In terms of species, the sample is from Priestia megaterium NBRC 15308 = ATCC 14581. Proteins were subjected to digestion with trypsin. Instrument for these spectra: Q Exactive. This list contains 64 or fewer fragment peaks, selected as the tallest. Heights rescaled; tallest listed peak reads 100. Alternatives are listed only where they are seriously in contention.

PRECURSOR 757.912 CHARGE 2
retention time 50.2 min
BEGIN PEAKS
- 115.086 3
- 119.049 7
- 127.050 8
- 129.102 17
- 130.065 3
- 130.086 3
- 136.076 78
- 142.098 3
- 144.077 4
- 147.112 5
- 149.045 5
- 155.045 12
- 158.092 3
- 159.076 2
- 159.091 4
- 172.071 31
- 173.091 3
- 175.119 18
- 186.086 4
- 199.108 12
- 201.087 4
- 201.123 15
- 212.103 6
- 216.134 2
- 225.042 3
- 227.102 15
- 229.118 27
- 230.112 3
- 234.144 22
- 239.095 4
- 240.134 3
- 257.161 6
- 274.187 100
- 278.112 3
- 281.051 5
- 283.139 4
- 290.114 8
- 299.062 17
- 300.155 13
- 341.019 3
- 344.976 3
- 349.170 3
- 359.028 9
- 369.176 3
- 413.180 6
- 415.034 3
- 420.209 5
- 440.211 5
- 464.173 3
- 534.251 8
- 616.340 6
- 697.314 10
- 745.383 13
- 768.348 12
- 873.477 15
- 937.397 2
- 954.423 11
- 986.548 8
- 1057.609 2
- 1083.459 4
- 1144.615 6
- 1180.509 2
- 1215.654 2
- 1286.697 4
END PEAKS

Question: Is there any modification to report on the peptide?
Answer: No, none.

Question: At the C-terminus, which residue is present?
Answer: R (arginine).

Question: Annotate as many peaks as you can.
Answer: 274.187 y2, 229.118 b2, 175.119 y1, 873.477 y7, 201.123 a2, 300.155 b3, 745.383 y6, 616.340 y5, 257.161 y2-17, 212.103 int AAS-18, 440.211 b5-18, 1286.697 y12, 158.092 y1-17, 230.112 int AAS

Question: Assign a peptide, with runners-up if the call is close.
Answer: VEAASALKELNDVR
Probability: 0.99

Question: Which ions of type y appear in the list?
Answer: y1, y2, y5, y6, y7 and y12.

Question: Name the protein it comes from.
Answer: Phenylalanine--tRNA ligase alpha subunit (pheS, A0A0B6ANQ7), residues 16 to 29.

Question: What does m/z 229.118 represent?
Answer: m/z: 229.118 | Ion: b2 | Description: the first 2 residues (VE), charge 1+

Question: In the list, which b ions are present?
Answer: b2 and b3.